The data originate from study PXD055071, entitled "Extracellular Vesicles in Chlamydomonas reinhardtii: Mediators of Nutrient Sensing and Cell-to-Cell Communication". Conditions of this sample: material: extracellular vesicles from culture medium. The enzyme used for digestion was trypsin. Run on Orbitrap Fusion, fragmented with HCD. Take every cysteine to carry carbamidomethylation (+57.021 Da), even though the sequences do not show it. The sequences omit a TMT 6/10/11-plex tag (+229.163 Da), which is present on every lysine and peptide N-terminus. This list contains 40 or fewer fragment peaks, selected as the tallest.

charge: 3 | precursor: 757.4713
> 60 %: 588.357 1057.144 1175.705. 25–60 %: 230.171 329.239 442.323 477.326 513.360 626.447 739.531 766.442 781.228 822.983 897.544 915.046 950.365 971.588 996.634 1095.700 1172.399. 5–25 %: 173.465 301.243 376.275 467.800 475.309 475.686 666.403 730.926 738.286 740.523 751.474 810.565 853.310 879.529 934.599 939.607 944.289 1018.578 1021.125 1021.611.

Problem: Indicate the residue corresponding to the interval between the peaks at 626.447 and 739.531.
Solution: Observed 113.084, residue mass 113.084, matched to leucine or isoleucine (L/I).

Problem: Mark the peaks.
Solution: 376.275 -> y1 | 477.326 -> y2 | 475.309 -> y4²⁺ | 1175.705 -> y6 | 588.357 -> y6²⁺ | 666.403 -> y8²⁺ | 730.926 -> y9²⁺ | 766.442 -> y10²⁺ | 822.983 -> y11²⁺ | 879.529 -> y12²⁺ | 915.046 -> y13²⁺ | 971.588 -> y14²⁺ | 329.239 -> b1 | 442.323 -> b2 | 513.360 -> b3 | 626.447 -> b4 | 739.531 -> b5 | 810.565 -> b6 | 939.607 -> b7 | 996.634 -> b8 | 1095.700 -> b9 | 897.544 -> b13²⁺ | 301.243 -> a1 | 751.474 -> precursor-H2O³⁺ | 230.171 -> tag ion

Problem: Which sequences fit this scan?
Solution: VIAIIAEGVPEKDTK
Posterior probability: 0.99
Next best: none close

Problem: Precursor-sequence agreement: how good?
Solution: Calc. m/z 757.4695, error +2.4 ppm.